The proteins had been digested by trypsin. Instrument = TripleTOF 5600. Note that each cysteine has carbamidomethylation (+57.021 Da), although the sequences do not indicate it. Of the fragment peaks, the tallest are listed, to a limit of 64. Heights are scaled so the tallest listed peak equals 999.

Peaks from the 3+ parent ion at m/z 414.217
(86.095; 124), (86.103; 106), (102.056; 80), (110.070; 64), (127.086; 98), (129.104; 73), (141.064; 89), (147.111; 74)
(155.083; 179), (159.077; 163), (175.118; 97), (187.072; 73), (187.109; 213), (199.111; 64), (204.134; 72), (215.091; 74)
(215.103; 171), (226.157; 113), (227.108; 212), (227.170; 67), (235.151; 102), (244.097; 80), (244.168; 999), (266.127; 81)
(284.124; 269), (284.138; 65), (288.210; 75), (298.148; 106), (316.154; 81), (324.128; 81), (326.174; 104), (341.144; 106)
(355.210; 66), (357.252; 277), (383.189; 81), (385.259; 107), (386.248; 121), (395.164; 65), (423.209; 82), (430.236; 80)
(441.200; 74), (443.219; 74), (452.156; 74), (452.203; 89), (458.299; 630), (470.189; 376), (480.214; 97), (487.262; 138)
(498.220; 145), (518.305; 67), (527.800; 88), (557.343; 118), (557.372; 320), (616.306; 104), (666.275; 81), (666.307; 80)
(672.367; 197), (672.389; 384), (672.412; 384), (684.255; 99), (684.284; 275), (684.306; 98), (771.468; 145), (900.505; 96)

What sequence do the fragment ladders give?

With m/z 414.217 and charge 3+, the precursor has a neutral mass of 1239.629 Da.

y series, read from the C-terminus, starting from water plus a proton (19.018):
y1 147.111: +128.093 = K
y2 244.168: +97.057 = P
y3 357.252: +113.084 = L/I
y4 458.299: +101.047 = T
y5 557.372: +99.073 = V
y6 672.389: +115.017 = D
y7 771.468: +99.079 = V
y8 900.505: +129.037 = E
Last y -> MH+ (whole peptide): 340.13 = residues not identified by this step

b ions, from the N-terminus, starting at a proton (1.007):
b(n) 187.072: +186.065 = a gap that could be W, or A + D, or E + G
b(n) 244.097: +57.025 = G
b(n) 341.144: +97.047 = P
b(n) 470.189: +129.045 = E
b(n) 684.284: +214.095 = a gap that could be D + V

What the steps support is (186.065 Da)GPEVDVTLPK; they leave the rest open. I and L are not distinguished.

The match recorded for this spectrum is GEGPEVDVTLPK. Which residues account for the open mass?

Gap 186.065 -> GE (186.064)
Its calculated mass is 1239.635 Da, and the precursor gives 1239.629.

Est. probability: 0.99
Identified fragments: {"Imm-L/I": 86.095, "Imm-E": 102.056, "internal-GP-CO": 127.086, "y1-H2O": 129.104, "y1": 147.111, "internal-GP": 155.083, "a2": 159.077, "b2": 187.072, "internal-VD-CO": 187.109, "internal-VD": 215.103, "y2-H2O": 226.157, "b3": 244.097, "y2": 244.168, "internal-EGP": 284.124, "internal-DVT": 316.154, "internal-PEV": 326.174, "b4": 341.144, "y3": 357.252, "internal-PEVD": 441.200, "internal-EVDV": 443.219, "y4": 458.299, "b5": 470.189, "y10++": 527.800, "y5": 557.372, "b7-H2O": 666.275, "y6": 672.389, "b7": 684.284, "y7": 771.468, "y8": 900.505}